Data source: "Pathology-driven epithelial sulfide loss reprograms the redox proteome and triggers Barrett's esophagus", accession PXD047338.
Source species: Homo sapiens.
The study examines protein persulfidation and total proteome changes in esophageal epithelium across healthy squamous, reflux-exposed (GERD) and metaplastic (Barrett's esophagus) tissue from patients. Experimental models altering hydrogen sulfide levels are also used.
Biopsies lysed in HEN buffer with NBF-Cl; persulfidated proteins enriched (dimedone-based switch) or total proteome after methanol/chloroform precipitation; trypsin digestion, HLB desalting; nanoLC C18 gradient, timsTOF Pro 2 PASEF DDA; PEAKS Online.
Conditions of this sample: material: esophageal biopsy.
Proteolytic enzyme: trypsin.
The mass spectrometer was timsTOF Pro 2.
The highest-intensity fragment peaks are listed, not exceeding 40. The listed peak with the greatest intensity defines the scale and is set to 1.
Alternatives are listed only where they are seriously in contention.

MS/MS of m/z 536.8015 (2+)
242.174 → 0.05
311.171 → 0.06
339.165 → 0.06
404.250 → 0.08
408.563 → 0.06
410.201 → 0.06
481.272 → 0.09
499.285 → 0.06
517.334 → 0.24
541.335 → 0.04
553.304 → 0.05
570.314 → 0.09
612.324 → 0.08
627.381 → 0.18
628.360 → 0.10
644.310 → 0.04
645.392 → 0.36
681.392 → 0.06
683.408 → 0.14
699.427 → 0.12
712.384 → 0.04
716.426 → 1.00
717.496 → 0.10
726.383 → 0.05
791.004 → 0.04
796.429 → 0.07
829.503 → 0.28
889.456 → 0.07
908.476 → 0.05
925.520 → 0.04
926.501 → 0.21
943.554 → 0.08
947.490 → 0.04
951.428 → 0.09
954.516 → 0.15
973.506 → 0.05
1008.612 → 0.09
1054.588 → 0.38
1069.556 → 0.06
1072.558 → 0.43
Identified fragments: y3 = 404.250, y4 = 517.334, y5 = 645.392, y6 = 716.426, y7 = 829.503, y8 = 943.554, b8 = 926.501, y5-H2O = 627.381, y5-NH3 = 628.360, b3-H2O = 339.165, b4-H2O = 410.201, b8-H2O = 908.476, internal QLKE = 499.285
Best hit: ENIAQLKEK [secure, 99%]
Formula: C46H81N13O16 | Precursor error: -3.7 ppm | Bonds covered: 7 of 8 | Protein match: Guanylate-binding protein 6 (GBP6, Q6ZN66) | Organism: Homo sapiens | Observed mass: 1071.588 Da | Order not shown by the fragments: K7-E8